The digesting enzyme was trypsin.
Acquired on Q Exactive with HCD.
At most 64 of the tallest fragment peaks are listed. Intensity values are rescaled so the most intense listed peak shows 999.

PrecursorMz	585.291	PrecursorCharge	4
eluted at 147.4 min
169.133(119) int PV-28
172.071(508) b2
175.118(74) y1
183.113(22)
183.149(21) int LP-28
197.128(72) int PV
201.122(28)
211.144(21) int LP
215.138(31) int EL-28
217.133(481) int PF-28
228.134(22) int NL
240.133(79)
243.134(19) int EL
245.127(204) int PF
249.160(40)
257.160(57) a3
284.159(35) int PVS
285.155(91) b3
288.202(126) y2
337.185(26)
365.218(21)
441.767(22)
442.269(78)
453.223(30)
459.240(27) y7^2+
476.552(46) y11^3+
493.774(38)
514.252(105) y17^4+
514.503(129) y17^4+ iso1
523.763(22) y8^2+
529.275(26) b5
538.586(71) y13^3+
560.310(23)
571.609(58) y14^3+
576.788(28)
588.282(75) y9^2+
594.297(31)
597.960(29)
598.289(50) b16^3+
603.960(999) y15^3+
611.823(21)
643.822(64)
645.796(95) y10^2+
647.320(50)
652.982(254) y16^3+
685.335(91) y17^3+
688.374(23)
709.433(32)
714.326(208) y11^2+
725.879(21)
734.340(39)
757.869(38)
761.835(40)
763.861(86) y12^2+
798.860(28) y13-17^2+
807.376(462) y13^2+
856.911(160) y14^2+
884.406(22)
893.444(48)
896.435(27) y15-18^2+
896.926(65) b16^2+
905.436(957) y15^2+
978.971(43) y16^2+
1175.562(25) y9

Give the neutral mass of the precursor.
2337.135 Da, i.e. (m/z − 1.00728) × 4.

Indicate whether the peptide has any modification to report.
Modifications to report: none.

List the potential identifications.
#1 GNLPFPVSVHDEENTREELR 99%